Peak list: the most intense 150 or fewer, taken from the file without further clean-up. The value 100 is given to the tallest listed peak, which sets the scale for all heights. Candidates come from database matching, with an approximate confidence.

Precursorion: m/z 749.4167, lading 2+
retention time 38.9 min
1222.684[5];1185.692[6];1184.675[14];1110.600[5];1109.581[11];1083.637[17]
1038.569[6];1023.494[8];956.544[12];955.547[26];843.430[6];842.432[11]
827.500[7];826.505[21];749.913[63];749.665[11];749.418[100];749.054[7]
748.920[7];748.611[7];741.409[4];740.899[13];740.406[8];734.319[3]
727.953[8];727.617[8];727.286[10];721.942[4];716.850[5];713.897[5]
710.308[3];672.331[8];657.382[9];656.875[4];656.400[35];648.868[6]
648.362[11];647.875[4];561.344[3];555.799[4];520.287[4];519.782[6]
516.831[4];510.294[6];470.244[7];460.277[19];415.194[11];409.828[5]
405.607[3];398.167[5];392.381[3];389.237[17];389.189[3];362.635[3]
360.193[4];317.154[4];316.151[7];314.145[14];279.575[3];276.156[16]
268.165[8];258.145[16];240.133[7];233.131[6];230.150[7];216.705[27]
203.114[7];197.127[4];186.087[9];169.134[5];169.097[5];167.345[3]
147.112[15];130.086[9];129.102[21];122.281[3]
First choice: ANQTKEGLPVALEK, firm, 99%
Calculated mass: 1496.8199 Da; Backbone bonds with an ion: 12 of 13; From protein: RNA transcription, translation and transport factor protein (RTRAF, Q9CQE8); Protein positions: 172-185; Organism: Mus musculus
Fragment ions: 129.102 y1-H2O; 130.086 y1-NH3; 147.112 y1; 169.134 PV-CO internal; 186.087 b2; 197.127 PV internal; 230.150 TK internal; 258.145 y2-H2O; 268.165 GLP internal; 276.156 y2; 314.145 b3; 389.237 y3; 398.167 b4-NH3; 415.194 b4; 460.277 y4; 470.244 b9 2+; 510.294 PVALE internal; 519.782 b10 2+; 520.287 b10 2+ isotope; 647.875 y12-H2O 2+; 648.362 y12-NH3 2+; 648.868 y12-NH3 2+ isotope; 656.400 y6; 656.875 y12 2+; 672.331 b6; 713.897 y13 2+; 740.406 parent-H2O 2+; 740.899 parent-NH3 2+; 749.418 parent 2+; 749.913 parent 2+ isotope; 826.505 y8; 827.500 y8 isotope; 842.432 b8; 843.430 b8 isotope; 955.547 y9; 956.544 y9 isotope; 1038.569 b10; 1083.637 y10; 1109.581 b11; 1184.675 y11; 1222.684 b12

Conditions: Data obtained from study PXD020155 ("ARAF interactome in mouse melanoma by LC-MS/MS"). Sample: Mus musculus. Sample conditions: strain: NRAS-mutated mouse melanoma cells; material: cultured melanoma cells; medium: HAM F-12 with 10% fetal bovine serum; extract: anti-ARAF immunoprecipitation, on-bead tryptic digest. Digest: trypsin. Acquisition details: instrument Q Exactive HF-X, fragmentation HCD.